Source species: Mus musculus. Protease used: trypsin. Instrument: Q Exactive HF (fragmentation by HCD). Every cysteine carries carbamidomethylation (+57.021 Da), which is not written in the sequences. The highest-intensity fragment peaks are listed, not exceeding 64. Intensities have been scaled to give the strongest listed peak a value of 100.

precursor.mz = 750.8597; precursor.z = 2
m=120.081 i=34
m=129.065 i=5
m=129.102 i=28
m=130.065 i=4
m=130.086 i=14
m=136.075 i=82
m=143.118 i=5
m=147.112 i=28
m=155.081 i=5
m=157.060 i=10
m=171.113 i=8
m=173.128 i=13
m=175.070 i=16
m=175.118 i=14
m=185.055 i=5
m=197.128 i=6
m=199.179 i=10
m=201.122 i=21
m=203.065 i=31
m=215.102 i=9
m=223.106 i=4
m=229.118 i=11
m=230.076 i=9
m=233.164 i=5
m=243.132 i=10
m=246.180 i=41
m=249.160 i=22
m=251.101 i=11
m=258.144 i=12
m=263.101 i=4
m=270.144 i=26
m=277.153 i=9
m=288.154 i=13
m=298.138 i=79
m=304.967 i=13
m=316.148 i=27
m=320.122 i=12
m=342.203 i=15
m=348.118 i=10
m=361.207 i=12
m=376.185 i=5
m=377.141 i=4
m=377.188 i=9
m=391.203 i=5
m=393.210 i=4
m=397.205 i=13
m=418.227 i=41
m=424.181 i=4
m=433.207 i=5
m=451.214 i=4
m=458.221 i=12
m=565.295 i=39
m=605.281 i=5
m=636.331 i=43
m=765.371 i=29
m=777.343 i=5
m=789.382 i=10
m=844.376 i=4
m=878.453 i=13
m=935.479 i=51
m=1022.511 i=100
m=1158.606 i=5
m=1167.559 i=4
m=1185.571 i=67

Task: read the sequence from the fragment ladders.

Precursor at m/z 750.8597 and 2+, hence neutral mass 1499.705 Da.

y ladder (C-terminus first), start = water + proton (19.018):
y1 147.112: +128.094 = K
y2 246.180: +99.068 = V
y3 361.207: +115.027 = D
y4 418.227: +57.020 = G
y5 565.295: +147.068 = F
y6 636.331: +71.036 = A
y7 765.371: +129.040 = E
y8 878.453: +113.082 = L/I
y9 935.479: +57.026 = G
y10 1022.511: +87.032 = S
y11 1185.571: +163.060 = Y
The gap from the last y ion to the whole peptide (MH+) is 315.14, which corresponds to maybe E + W; order not shown

b series, read from the N-terminus, starting from a proton (1.007):
b2 203.065: +202.058 = maybe A + M, or D + S; order not shown
b3 316.148: +113.083 = L/I

Sequence with mass gaps: [gap 202.058]LYSGLEAFGDVK. Any L could be I.

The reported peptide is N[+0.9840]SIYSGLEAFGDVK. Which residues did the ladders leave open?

The gap of 202.058 is N[+0.9840]S, calculated 202.059.
The peptide's calculated mass is 1499.714 Da.

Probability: 98%
What each peak is: y1 at 147.112 | y2 at 246.180 | y3 at 361.207 | y4 at 418.227 | y5 at 565.295 | y6 at 636.331 | y7 at 765.371 | y8 at 878.453 | y9 at 935.479 | y10 at 1022.511 | y11 at 1185.571 | b2 at 203.065 | b3 at 316.148 | y1-H2O at 129.102 | y1-NH3 at 130.086 | y11-H2O at 1167.559 | b2-H2O at 185.055 | b3-H2O at 298.138 | a2 at 175.070 | a3 at 288.154 | int GL-CO at 143.118 | int GL at 171.113 | int SI-CO at 173.128 | int SI at 201.122 | int DV at 215.102 | int YS-CO at 223.106 | int LE at 243.132 | int IY-CO at 249.160 | int YS at 251.101 | int SGL at 258.144 | int IY at 277.153 | int FGD at 320.122 | int SIYS at 451.214 | F immonium at 120.081 | Y immonium at 136.075